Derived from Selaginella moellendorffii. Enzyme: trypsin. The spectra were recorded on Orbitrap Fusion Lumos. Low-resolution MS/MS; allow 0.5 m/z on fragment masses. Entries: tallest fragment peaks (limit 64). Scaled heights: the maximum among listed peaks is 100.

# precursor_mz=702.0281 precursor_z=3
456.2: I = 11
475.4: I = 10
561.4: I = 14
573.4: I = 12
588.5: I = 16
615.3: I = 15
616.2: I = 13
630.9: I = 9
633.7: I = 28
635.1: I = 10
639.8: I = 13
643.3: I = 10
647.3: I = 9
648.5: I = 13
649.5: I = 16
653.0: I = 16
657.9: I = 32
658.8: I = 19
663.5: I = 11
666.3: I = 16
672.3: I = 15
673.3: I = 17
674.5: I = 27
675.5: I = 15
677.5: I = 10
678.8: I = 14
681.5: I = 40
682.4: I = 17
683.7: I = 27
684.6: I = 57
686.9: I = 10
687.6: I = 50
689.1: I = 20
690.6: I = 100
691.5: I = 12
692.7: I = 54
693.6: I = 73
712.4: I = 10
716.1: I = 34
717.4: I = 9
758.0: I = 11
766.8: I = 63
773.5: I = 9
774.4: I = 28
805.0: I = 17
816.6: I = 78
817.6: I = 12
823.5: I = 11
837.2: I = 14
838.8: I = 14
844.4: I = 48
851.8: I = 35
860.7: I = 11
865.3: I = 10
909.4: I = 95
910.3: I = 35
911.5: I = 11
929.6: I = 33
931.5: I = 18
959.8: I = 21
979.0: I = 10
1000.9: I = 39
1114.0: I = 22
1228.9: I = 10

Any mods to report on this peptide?
No, none to report.

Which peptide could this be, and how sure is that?
1. WTDGLTGLNHVHVLGQSNR 99%

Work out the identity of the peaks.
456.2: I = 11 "none"
475.4: I = 10 "none"
561.4: I = 14 "y5"
573.4: I = 12 "b5"
588.5: I = 16 "none"
615.3: I = 15 "none"
616.2: I = 13 "none"
630.9: I = 9 "y11^2"
633.7: I = 28 "none"
635.1: I = 10 "none"
639.8: I = 13 "none"
643.3: I = 10 "none"
647.3: I = 9 "none"
648.5: I = 13 "none"
649.5: I = 16 "none"
653.0: I = 16 "none"
657.9: I = 32 "none"
658.8: I = 19 "none"
663.5: I = 11 "none"
666.3: I = 16 "none"
672.3: I = 15 "none"
673.3: I = 17 "none"
674.5: I = 27 "y6 or b6"
675.5: I = 15 "none"
677.5: I = 10 "none"
678.8: I = 14 "none"
681.5: I = 40 "none"
682.4: I = 17 "none"
683.7: I = 27 "none"
684.6: I = 57 "none"
686.9: I = 10 "none"
687.6: I = 50 "y12^2"
689.1: I = 20 "none"
690.6: I = 100 "none"
691.5: I = 12 "none"
692.7: I = 54 "none"
693.6: I = 73 "none"
712.4: I = 10 "none"
716.1: I = 34 "y13^2 or b13^2"
717.4: I = 9 "none"
758.0: I = 11 "none"
766.8: I = 63 "y14^2"
773.5: I = 9 "y7"
774.4: I = 28 "none"
805.0: I = 17 "none"
816.6: I = 78 "none"
817.6: I = 12 "none"
823.5: I = 11 "none"
837.2: I = 14 "none"
838.8: I = 14 "none"
844.4: I = 48 "b8"
851.8: I = 35 "y16^2"
860.7: I = 11 "none"
865.3: I = 10 "b16^2"
909.4: I = 95 "y17^2"
910.3: I = 35 "none"
911.5: I = 11 "none"
929.6: I = 33 "none"
931.5: I = 18 "none"
959.8: I = 21 "y18^2"
979.0: I = 10 "none"
1000.9: I = 39 "none"
1114.0: I = 22 "none"
1228.9: I = 10 "none"